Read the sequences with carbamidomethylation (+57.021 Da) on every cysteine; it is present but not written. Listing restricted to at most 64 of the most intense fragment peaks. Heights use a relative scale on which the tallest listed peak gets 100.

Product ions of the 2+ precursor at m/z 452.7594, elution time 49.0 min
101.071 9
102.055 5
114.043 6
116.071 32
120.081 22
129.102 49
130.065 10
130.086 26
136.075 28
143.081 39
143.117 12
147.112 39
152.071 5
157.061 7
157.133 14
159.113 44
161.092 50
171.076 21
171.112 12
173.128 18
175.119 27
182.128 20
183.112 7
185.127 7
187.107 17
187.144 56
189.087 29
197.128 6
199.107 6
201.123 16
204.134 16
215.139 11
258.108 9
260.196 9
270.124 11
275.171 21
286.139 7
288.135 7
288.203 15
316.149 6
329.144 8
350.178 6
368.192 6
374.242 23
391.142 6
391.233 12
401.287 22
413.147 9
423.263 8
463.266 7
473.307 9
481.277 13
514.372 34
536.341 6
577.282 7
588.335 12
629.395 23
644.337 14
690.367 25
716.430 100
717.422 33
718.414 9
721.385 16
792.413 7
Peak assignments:
175.119: y_1 +R
288.203: y_2 +L
401.287: y_3 +L
514.372: y_4 +I
629.395: y_5 +D
716.430: y_6 +S
189.087: b_2 +ST
391.142: b_4 +SD
171.076: b_2-H2O
258.108: b_3-H2O
161.092: a_2
316.149: internal SDI
Hits:
#1 STSDILLR (almost certain, 99%)
PTMs: none
Elemental formula: C38H69N11O14
Mass error: +1.9 ppm
Share of listed intensity explained: 29%
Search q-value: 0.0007

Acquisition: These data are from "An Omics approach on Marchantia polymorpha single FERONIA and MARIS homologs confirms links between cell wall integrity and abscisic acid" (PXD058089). In terms of species, the sample is from Marchantia polymorpha. Sample details: run type: fraction series; material: thallus with rhizoids; pooled conditions: Tak-1, Tak-2, Mpfer-1, Mpmri-1; extract: strong cation exchange fractionation; fraction: SCX fraction 6. The proteins had been digested by trypsin. Instrument and fragmentation method: Q Exactive Plus, HCD.